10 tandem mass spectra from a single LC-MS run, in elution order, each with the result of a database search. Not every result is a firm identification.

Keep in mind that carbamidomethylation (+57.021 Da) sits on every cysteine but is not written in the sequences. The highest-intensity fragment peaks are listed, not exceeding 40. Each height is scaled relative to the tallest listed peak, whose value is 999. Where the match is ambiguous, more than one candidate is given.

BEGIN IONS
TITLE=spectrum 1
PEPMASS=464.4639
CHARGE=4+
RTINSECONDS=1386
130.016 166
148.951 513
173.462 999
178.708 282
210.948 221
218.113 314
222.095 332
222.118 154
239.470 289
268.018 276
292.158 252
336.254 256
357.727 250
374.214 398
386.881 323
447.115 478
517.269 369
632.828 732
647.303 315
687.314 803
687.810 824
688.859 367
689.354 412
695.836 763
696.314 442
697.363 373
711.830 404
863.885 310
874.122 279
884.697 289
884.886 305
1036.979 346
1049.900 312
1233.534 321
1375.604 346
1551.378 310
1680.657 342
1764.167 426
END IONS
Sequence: AESEEMETSQAGSKDKK (90%)
Explained intensity: 12% | Protein: Heat shock 70 kDa protein 4 (Hspa4, Q61316) | Protein's organism: Mus musculus
Matched peaks: 374.214 = z3, 517.269 = z10 2+, 647.303 = z12 2+, 711.830 = z13 2+, 218.113 = c2

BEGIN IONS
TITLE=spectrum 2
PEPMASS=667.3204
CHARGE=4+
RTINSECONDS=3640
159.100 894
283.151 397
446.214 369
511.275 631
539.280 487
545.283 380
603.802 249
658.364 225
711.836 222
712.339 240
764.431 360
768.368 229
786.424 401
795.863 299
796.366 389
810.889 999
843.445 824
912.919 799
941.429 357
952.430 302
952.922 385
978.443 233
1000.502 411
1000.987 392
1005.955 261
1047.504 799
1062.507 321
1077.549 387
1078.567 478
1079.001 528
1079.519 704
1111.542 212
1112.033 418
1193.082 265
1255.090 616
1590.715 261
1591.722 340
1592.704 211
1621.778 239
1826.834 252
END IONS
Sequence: QHYVLAGGM(ox)GTPSEEEPSRPSPAPR (99%)
Explained intensity: 78% | Protein: Huntingtin-interacting protein 1-related protein (Hip1r, Q9JKY5) | Protein's organism: Mus musculus
Matched peaks: 159.100 = z1, 511.275 = z5, 764.431 = z7, 1077.549 = z10, 539.280 = z10 2+, 603.802 = z11 2+, 711.836 = z13 2+, 810.889 = z15 2+, 912.919 = z17 2+, 941.429 = z18 2+, 1111.542 = z22 2+, 283.151 = c2, 446.214 = c3, 545.283 = c4, 658.364 = c5, 786.424 = c7, 843.445 = c8, 1047.504 = c10, 1590.715 = c15, 795.863 = c15 2+, 952.430 = c18 2+, 1079.001 = c20 2+, 1255.090 = c24 2+, 1078.567 = z10+H, 1621.778 = z15+H, 712.339 = z13 2+ isotope, 796.366 = c15 2+ isotope, 1112.033 = z22 2+ isotope, 1591.722 = c15 isotope

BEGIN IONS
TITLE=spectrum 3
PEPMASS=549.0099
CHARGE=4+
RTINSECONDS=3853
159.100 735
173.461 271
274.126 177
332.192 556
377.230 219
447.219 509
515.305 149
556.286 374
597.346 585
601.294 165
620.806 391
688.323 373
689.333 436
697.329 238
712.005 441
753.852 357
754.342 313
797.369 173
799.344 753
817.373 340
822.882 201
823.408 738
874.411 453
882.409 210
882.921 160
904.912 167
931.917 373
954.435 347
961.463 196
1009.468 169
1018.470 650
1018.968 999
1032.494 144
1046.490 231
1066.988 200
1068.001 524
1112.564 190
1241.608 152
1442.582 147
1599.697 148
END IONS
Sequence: SQVDGPSEHEDQDRLPLDR (99%)
Explained intensity: 68% | Protein: Rho guanine nucleotide exchange factor 28 (Arhgef28, P97433) | Protein's organism: Mus musculus
Matched peaks: 159.100 = z1, 274.126 = z2, 597.346 = z5, 377.230 = z6 2+, 556.286 = z9 2+, 620.806 = z10 2+, 689.333 = z11 2+, 753.852 = z12 2+, 797.369 = z13 2+, 874.411 = z15 2+, 931.917 = z16 2+, 697.329 = z18 3+, 332.192 = c3, 447.219 = c4, 601.294 = c6, 688.323 = c7, 817.373 = c8, 954.435 = c9, 799.344 = c14 2+, 1018.470 = c18 2+, 1112.564 = z9+H, 1241.608 = z10+H, 1018.968 = c18 2+ isotope

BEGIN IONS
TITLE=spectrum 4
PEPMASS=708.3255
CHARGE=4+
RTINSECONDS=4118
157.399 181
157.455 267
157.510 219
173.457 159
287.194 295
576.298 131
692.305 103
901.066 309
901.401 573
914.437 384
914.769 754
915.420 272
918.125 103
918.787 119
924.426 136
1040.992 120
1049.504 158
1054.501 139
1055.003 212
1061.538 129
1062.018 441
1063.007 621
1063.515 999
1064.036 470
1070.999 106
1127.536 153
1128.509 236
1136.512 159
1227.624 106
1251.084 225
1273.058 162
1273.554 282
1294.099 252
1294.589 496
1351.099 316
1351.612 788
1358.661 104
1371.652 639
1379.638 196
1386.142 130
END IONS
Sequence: IDSAATSTYEVGNPPDYRGQNCMRK (60%) / another sequence or form (40%)
Matched peaks: 1049.504 = y8, 287.194 = z2, 692.305 = z5, 1128.509 = z19 2+, 576.298 = c6, 1127.536 = c21 2+, 1273.058 = c23 2+, 1351.099 = c24 2+, 901.066 = c24 3+, 901.401 = c24 3+ isotope, 1273.554 = c23 2+ isotope, 1351.612 = c24 2+ isotope

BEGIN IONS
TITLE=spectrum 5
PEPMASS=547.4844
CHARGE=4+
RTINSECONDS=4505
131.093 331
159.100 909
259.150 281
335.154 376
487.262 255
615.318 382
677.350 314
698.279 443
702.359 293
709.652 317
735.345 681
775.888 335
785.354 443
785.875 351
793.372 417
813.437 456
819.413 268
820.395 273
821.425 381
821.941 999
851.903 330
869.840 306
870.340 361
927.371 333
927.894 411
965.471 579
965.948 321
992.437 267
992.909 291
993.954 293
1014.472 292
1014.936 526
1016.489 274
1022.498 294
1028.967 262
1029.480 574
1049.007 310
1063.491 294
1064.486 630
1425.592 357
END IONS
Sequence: TSEDNM(ox)TDMVTHMPDRYK (35%) / TSEDNMTDM(ox)VTHMPDRYK (25%) / another sequence or form (40%)
Localization is not certain.
Matched peaks (top candidate): 131.093 = z1, 793.372 = z6, 927.371 = z15 2+, 335.154 = c3, 698.279 = c12 2+, 869.840 = c15 2+, 870.340 = c15 2+ isotope

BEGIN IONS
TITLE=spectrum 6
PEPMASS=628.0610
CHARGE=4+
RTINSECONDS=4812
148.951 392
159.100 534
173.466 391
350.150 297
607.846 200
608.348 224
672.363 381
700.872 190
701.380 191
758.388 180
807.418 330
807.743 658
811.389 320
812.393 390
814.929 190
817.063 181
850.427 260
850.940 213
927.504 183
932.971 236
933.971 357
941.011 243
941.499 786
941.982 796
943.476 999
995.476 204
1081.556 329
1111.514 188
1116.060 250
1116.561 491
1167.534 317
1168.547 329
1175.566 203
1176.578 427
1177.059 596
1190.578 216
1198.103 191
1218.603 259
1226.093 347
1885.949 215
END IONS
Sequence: TACHLNPSPDGEAYTLASRPPVR (90%)
Explained intensity: 28% | Protein: Glutamate receptor ionotropic, delta-1 (Grid1, Q61627) | Protein's organism: Mus musculus
Matched peaks: 159.100 = z1, 607.846 = z11 2+, 672.363 = z12 2+, 700.872 = z13 2+, 758.388 = z14 2+, 850.427 = z16 2+, 350.150 = c3, 811.389 = c7, 995.476 = c9, 1167.534 = c11, 1176.578 = c22 2+, 608.348 = z11 2+ isotope, 1168.547 = c11 isotope

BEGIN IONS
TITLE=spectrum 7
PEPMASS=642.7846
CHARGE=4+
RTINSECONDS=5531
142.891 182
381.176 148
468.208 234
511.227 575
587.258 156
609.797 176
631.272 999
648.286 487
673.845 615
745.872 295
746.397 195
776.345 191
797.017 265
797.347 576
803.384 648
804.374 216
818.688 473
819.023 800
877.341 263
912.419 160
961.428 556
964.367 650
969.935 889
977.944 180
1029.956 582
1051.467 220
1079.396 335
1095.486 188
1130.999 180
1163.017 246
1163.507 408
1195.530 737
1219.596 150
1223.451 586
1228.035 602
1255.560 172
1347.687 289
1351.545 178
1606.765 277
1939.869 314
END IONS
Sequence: YEASYDMSDSGKLESLQHHEEL (99%)
Explained intensity: 79% | Protein: ATP-dependent 6-phosphofructokinase, platelet type (Pfkp, Q9WUA3) | Protein's organism: Mus musculus
Matched peaks: 511.227 = z4, 648.286 = z5, 776.345 = z6, 609.797 = z10 2+, 673.845 = z11 2+, 745.872 = z13 2+, 803.384 = z14 2+, 912.419 = z16 2+, 969.935 = z17 2+, 1051.467 = z18 2+, 797.017 = z21 3+, 381.176 = c3, 468.208 = c4, 631.272 = c5, 877.341 = c7, 964.367 = c8, 1079.396 = c9, 1223.451 = c11, 1351.545 = c12, 797.347 = c14 2+, 961.428 = c17 2+, 1029.956 = c18 2+, 1163.017 = c20 2+, 818.688 = c21 3+, 1219.596 = z10+H, 1347.687 = z11+H, 1606.765 = z14+H, 1939.869 = z17+H, 819.023 = c21 3+ isotope

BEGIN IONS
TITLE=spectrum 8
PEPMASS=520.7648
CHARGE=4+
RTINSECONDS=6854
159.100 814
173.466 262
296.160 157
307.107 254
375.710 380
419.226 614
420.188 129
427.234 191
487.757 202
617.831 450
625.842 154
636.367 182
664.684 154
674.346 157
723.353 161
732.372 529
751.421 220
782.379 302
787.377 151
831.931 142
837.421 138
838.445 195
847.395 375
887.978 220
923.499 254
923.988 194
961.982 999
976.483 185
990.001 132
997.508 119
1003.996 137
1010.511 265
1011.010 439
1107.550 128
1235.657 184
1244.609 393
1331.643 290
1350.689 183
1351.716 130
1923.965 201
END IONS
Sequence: ECLQALDFLHSNQVIHR (99%)
Explained intensity: 65% | Protein: Serine/threonine-protein kinase PAK 3 (Pak3, Q61036) | Protein's organism: Mus musculus
Matched peaks: 159.100 = z1, 296.160 = z2, 636.367 = z5, 375.710 = z6 2+, 419.226 = z7 2+, 487.757 = z8 2+, 617.831 = z10 2+, 887.978 = z15 2+, 307.107 = c2, 420.188 = c3, 732.372 = c6, 847.395 = c7, 1107.550 = c9, 1244.609 = c10, 1331.643 = c11, 723.353 = c12 2+, 787.377 = c13 2+, 961.982 = c16 2+, 751.421 = z6+H, 1235.657 = z10+H, 1350.689 = z11+H

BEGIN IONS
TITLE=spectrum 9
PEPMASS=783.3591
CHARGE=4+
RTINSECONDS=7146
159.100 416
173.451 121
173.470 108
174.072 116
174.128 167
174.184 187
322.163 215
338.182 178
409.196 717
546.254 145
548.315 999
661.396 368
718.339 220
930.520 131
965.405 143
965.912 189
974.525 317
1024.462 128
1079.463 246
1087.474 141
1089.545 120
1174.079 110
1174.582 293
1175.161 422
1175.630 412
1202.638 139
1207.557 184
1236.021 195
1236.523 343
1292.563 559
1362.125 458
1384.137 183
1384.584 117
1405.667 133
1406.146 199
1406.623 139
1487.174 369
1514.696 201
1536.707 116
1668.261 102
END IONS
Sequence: SSLSRLEPSDLSEDSEYDSIWTAHSYR (90%)
Explained intensity: 65% | Protein: Rho guanine nucleotide exchange factor 7 (Arhgef7, Q9ES28) | Protein's organism: Mus musculus
Matched peaks: 338.182 = y2, 159.100 = z1, 322.163 = z2, 409.196 = z3, 546.254 = z4, 718.339 = z6, 965.405 = z16 2+, 1079.463 = z18 2+, 1236.021 = z21 2+, 1292.563 = z22 2+, 548.315 = c5, 661.396 = c6, 974.525 = c9, 1089.545 = c10, 1202.638 = c11, 1207.557 = c21 2+, 1362.125 = c24 2+, 1487.174 = c26 2+, 965.912 = z16 2+ isotope, 1236.523 = z21 2+ isotope

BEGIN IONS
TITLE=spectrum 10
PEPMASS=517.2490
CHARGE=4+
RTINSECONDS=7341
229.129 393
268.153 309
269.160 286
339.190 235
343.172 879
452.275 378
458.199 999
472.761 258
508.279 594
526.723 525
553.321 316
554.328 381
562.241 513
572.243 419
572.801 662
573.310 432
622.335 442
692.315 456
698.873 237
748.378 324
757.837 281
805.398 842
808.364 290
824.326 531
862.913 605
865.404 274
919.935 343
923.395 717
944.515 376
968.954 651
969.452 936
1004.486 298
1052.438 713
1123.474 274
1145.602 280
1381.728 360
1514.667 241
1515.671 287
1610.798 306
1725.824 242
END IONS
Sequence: NPNDNDHVEAIFMTLAHK (99%)
Explained intensity: 93% | Protein: Ras-related protein Rab-33B (Rab33b, O35963) | Protein's organism: Mus musculus
Matched peaks: 268.153 = z2, 339.190 = z3, 452.275 = z4, 553.321 = z5, 944.515 = z8, 472.761 = z8 2+, 508.279 = z9 2+, 572.801 = z10 2+, 622.335 = z11 2+, 748.378 = z13 2+, 805.398 = z14 2+, 862.913 = z15 2+, 919.935 = z16 2+, 229.129 = c2, 343.172 = c3, 458.199 = c4, 572.243 = c5, 824.326 = c7, 923.395 = c8, 1052.438 = c9, 526.723 = c9 2+, 1123.474 = c10, 562.241 = c10 2+, 692.315 = c12 2+, 1514.667 = c13, 757.837 = c13 2+, 808.364 = c14 2+, 968.954 = c17 2+, 269.160 = z2+H, 554.328 = z5+H, 1145.602 = z10+H, 1381.728 = z12+H, 1610.798 = z14+H, 1725.824 = z15+H, 969.452 = c17 2+ isotope, 1515.671 = c13 isotope

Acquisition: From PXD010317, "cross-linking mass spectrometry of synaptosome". In terms of species, the sample is from Mus musculus. Cross-linking mass spectrometry with the MS-cleavable cross-linker DSSO was used to map protein-protein interactions and complex architecture in synaptosome and microsome fractions from mouse hippocampus and cerebellum. Each preparation was fractionated by strong cation exchange and the later, higher-charged fractions were analysed by LC-MS. Conditions of this sample: run type: fraction series; strain: C57BL/6; material: hippocampus; extract: synaptosome fraction; treatment: DSSO cross-linking; fraction: SCX fraction 17. Digest: trypsin. Spectra from LTQ Orbitrap Elite, fragmentation method ETD.